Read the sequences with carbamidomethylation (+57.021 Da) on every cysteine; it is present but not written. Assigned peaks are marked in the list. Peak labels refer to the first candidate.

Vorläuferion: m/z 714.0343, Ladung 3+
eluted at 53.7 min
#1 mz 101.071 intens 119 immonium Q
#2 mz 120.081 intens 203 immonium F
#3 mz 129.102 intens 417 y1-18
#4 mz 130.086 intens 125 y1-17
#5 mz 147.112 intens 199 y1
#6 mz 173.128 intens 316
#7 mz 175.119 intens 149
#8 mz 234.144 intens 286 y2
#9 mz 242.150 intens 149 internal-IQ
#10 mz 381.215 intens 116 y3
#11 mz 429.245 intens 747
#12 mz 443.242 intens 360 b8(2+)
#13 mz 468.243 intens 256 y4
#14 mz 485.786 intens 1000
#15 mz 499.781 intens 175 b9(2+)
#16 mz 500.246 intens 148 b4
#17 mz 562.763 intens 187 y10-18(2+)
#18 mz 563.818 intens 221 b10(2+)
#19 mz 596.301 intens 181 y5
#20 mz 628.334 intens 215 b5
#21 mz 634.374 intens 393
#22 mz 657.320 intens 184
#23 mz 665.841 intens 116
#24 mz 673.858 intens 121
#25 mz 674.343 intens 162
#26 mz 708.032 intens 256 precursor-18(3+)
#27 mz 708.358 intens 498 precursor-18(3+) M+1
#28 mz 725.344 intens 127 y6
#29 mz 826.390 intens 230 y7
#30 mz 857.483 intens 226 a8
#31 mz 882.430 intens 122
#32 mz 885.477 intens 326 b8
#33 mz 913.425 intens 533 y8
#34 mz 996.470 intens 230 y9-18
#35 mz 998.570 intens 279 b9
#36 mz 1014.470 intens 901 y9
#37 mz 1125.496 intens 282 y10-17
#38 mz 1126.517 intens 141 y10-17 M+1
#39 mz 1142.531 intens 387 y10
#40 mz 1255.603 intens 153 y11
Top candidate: LRDDKTGVIQTSTEQSFSK
Match confidence: secure, 99%
Alternatives: none close
Mods: none
From protein: Microtubule-associated protein 2 (Map2, P20357)
Measured neutral mass: 2139.081 Da
Order not fixed by the main ion series: L1-D4, T6-V8

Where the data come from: The study's record names Mus musculus and Rattus norvegicus. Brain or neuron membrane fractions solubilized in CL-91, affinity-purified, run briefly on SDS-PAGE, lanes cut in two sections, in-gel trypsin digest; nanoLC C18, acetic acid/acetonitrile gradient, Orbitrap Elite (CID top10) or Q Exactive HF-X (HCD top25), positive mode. Experimental condition: material: brain membrane fraction; treatment: none (input membranes); method: Q Exactive HF-X, HCD top25. Cleavage enzyme: trypsin. Fragmentation by HCD.